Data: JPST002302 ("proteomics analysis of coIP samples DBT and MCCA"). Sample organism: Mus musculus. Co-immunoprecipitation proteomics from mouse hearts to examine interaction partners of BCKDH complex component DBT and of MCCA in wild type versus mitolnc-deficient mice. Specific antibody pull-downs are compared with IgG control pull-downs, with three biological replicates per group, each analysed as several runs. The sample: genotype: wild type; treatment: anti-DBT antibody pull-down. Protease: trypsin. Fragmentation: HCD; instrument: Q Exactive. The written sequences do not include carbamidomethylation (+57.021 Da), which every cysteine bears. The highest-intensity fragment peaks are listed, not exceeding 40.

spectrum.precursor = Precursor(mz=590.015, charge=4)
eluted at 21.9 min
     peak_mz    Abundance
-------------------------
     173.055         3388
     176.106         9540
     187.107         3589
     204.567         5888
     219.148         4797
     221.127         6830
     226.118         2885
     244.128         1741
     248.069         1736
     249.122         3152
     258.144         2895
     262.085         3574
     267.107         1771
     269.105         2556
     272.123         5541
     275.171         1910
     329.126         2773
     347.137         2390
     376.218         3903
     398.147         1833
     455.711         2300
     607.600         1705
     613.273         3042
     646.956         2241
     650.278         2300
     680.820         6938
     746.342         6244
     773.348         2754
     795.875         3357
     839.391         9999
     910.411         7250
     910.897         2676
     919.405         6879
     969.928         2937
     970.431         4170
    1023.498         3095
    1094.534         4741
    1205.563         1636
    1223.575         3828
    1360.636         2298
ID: GDVFTCSVMHEALHN[Ammonia-loss]HYTQK
Confidence: moderate
Neutral mass: 2356.031 Da
Interpreted peaks: 839.391 y14^2, 910.411 y7, 680.820 y11^2, 919.405 y15^2, 221.127 int. FT-28, 746.342 y12^2, 272.123 b3, 1094.534 y9, 970.431 y16^2 iso1, 376.218 y3, 1223.575 y10, 187.107 int. SV, 262.085 int. TC, 173.055 b2, 795.875 y13^2, 249.122 int. FT, 1023.498 y8, 613.273 y15^3, 969.928 y16^2, 258.144 y2-17, 226.118 y5^3, 329.126 int. CSV-18, 773.348 y6, 910.897 y15-17^2, 269.105 int. MH, 347.137 int. CSV, 455.711 y7^2, 1360.636 y11, 646.956 y16^3, 275.171 y2, 398.147 int. MHE, 267.107 int. HE, 244.128 a3, 248.069 int. CS, 1205.563 y10-18